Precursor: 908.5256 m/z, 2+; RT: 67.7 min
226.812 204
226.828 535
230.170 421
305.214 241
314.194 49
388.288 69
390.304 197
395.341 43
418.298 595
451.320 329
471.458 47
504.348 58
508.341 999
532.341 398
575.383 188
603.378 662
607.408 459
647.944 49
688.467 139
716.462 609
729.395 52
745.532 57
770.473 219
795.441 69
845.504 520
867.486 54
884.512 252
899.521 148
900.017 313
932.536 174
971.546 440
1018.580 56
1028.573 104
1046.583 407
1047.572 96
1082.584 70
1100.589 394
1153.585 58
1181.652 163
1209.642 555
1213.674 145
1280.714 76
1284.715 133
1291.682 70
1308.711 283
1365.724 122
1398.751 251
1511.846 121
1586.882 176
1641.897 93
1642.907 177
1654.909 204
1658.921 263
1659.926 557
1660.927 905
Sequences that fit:
  [TMTpro]-LNAIESNYVGK[TMTpro] (confidence 99%)
Elemental formula: C69[13C]14H136N16[15N]4O24
Calculated monoisotopic mass: 1815.0387 Da
Neutral mass: 1815.037 Da
Interpreted peaks: 508.34: y2, 603.38: b3, 716.46: b4, 418.30: b1, 1209.64: b8, 845.50: b5, 607.41: y3, 971.55: y6, 1046.58: b7, 532.34: b2, 1100.59: y7, 451.32: y1, 900.02: precursor-17^2+, 1308.71: b9, 884.51: y5, 1398.75: y10, 305.21: cleaved tag, 770.47: y4, 390.30: a1, 575.38: a3, 932.54: b6, 1181.65: a8, 899.52: precursor-18^2+, 1213.67: y8, 688.47: a4, 1284.72: y9, 1365.72: b10, 1028.57: b7-18, 1280.71: a9, 1082.58: y7-18, 1291.68: b9-17, 504.35: a2, 1018.58: a7, 867.49: y5-17

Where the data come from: Enzymatic digestion was performed using trypsin. Instrument = Orbitrap Fusion Lumos.